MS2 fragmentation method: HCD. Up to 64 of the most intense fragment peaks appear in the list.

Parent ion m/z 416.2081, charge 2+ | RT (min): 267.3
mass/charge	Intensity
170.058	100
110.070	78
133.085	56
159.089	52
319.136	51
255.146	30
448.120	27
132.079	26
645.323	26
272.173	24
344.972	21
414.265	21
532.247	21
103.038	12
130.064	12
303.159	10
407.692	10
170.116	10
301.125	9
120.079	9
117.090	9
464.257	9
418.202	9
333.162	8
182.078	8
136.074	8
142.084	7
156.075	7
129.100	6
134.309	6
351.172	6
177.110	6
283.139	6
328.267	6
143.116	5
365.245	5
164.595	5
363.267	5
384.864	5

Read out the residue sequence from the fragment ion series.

The precursor is at m/z 416.2081, its charge is 2+, and its neutral mass is 830.402 Da.

Start at 19.018 (water plus a proton) and follow the y series from the C-terminus:
y1 182.078: +163.060 = Y
y2 319.136: +137.058 = H
y3 418.202: +99.066 = V
y4 532.247: +114.045 = N
y5 645.323: +113.076 = L/I
From: last y ion; to: whole peptide (MH+); difference: 186.09 = W

The matched peptide reads WLNVHY and has a calculated mass of 830.408 Da. The mass differences alone cannot distinguish L from I.

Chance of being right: 0.99
Fragment ions: {"110.070": "immonium H", "136.074": "immonium Y", "159.089": "immonium W", "182.078": "y1", "272.173": "a2", "301.125": "y2-H2O", "319.136": "y2", "351.172": "NVH internal", "407.692": "precursor-NH3(2+)", "418.202": "y3", "464.257": "LNVH internal", "532.247": "y4", "645.323": "y5"}